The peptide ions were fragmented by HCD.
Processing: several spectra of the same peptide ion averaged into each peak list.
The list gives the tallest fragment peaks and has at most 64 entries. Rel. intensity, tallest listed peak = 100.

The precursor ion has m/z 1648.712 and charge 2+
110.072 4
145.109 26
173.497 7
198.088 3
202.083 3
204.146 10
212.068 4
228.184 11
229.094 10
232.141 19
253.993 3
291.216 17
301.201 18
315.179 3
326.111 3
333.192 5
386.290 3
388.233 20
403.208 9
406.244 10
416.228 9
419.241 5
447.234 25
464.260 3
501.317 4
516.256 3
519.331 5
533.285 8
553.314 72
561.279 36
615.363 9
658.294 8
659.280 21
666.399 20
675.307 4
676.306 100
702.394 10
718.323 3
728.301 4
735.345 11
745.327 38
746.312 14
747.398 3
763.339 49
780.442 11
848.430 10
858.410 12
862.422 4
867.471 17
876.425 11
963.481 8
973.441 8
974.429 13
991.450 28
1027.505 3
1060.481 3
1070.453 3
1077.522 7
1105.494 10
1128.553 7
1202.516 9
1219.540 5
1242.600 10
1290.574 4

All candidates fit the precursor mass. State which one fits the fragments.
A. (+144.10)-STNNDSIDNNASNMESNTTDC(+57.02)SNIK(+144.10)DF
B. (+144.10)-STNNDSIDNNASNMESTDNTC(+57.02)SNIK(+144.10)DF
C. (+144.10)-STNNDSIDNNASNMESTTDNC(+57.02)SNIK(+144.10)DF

Answer B: (+144.10)-STNNDSIDNNASNMESTDNTC(+57.02)SNIK(+144.10)DF. b and y ions that find a matching peak: 16 for A, 18 for B and 16 for C.

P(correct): 99%
Peak identities: 145.109: tag ion | 202.083: internal SN | 204.146: a1 | 229.094: internal NN | 232.141: b1 | 315.179: b2-H2O | 333.192: b2 | 386.290: internal IK(+144.10) | 388.233: internal K(+144.10)D | 419.241: a3 | 447.234: b3 | 501.317: internal IK(+144.10)D | 533.285: a4 | 553.314: y3 | 561.279: b4 | 615.363: internal NIK(+144.10)D | 658.294: b5-H2O | 659.280: b5-NH3 | 666.399: y4 | 676.306: b5 | 735.345: a6 | 745.327: b6-H2O | 746.312: b6-NH3 | 763.339: b6 | 780.442: y5 | 848.430: a7 | 858.410: b7-H2O | 867.471: y6 | 876.425: b7 | 973.441: b8-H2O | 974.429: b8-NH3 | 991.450: b8 | 1027.505: y7 | 1105.494: b9 | 1128.553: y8 | 1202.516: b10-NH3 | 1219.540: b10 | 1242.600: y9 | 1290.574: b11